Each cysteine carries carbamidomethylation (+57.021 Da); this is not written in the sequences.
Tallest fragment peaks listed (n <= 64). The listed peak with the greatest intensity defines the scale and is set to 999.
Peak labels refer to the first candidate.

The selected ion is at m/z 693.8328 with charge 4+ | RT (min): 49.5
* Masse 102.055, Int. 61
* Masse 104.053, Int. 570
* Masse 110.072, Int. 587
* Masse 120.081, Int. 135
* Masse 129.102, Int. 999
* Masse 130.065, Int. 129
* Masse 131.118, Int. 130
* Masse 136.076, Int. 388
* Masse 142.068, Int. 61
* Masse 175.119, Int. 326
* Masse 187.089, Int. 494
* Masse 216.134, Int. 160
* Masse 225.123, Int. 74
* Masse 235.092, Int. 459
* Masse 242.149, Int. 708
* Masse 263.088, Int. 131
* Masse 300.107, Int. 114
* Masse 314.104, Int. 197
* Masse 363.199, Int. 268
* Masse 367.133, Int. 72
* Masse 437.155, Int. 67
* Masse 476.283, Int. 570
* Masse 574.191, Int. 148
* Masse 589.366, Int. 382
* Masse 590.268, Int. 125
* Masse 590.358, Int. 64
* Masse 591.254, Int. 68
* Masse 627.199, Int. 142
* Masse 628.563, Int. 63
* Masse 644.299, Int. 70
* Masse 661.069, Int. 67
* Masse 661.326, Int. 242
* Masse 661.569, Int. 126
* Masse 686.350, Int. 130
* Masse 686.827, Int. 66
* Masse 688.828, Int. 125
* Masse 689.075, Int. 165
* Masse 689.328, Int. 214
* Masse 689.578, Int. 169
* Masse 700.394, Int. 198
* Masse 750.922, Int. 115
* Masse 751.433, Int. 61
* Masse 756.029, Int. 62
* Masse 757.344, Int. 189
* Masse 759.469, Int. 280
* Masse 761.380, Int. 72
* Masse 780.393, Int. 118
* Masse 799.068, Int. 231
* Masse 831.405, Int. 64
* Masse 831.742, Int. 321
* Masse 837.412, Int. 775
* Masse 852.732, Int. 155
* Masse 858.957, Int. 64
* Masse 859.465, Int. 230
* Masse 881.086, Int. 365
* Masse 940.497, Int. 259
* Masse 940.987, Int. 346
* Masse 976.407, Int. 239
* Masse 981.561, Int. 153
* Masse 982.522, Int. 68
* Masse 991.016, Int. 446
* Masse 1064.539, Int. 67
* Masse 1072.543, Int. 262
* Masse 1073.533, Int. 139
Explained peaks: 175.12 = y1 +R, 363.20 = y3 +TS, 476.28 = y4 +L, 589.37 = y5 +I, 759.47 = y7 +GL, 750.92 = y13^2, 858.96 = y15^2 +SE, 940.50 = y16^2 +Y, 991.02 = y17^2 +T, 1072.54 = y18^2 +Y, 799.07 = y21^3 +GGH, 837.41 = y22^3 +N[+0.9840], 881.09 = y23^3 +M, 661.07 = y23^4, 263.09 = b2 +MM, 982.52 = y17-17^2, 235.09 = a2, 689.33 = precursor-18^4, 689.58 = precursor-17^4, 367.13 = internal-N[+0.9840]GGH, 102.06 = Imm-E, 104.05 = Imm-M, 110.07 = Imm-H, 136.08 = Imm-Y
Best hit: MMN[+0.9840]GGHYTYSENRVEKDGLILTSR
Confidence in the match: 99%
Modified residues: deamidation on N3
Formula: C117H186N34O40S2
Matched intensity: 50%
Bonds covered: 13 of 23
Neutral mass: 2771.302 Da
Residues the ladder does not order: G4-H6, S10-E11, N12-D17, G18-L19, T22-S23

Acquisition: Organism: Homo sapiens. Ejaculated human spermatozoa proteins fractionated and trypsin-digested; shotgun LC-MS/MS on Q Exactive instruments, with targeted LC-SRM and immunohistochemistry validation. Sample conditions: material: ejaculated spermatozoa. Protein digestion was performed with trypsin. How were the ions fragmented? By HCD.